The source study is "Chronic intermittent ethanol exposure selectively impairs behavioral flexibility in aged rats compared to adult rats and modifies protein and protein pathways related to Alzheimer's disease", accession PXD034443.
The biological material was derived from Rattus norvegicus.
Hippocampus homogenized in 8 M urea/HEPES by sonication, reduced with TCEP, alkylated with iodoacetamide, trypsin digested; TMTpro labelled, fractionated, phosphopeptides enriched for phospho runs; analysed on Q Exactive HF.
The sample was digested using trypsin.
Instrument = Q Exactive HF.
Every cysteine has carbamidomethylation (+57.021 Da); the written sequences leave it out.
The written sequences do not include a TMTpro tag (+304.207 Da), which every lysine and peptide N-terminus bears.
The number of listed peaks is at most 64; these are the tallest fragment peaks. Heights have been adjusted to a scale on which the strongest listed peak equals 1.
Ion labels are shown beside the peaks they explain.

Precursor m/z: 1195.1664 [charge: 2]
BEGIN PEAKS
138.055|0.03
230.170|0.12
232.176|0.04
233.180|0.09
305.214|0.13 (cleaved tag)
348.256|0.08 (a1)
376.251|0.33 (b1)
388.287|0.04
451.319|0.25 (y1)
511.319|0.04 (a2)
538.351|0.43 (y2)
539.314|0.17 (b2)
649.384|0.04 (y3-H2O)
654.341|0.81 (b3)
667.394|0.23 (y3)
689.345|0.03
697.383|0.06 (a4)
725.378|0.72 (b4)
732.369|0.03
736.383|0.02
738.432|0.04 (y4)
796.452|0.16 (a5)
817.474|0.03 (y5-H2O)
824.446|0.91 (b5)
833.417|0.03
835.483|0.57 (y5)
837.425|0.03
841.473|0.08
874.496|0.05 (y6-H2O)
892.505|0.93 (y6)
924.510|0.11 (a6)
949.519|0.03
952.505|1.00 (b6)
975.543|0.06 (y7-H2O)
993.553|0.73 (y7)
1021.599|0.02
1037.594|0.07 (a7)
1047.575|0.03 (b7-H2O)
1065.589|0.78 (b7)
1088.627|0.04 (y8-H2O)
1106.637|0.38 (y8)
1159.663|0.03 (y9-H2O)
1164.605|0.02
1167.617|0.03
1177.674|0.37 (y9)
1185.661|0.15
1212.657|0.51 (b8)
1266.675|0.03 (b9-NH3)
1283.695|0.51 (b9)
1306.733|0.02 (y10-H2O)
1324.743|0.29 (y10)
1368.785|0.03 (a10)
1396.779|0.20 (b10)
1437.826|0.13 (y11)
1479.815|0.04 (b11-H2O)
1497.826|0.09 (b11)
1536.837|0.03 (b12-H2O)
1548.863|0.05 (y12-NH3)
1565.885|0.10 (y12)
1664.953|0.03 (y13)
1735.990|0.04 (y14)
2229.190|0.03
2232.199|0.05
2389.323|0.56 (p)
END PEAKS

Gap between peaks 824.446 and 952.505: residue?
A residue mass of 128.059, that of glutamine (Q), matches the observed gap of 128.059.

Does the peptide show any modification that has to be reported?
No modifications to list.

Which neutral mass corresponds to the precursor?
Using (m/z − 1.00728) × 2, the mass is 2388.318 Da.

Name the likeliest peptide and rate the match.
AYDAVQLFALTGPAESK, probability 99%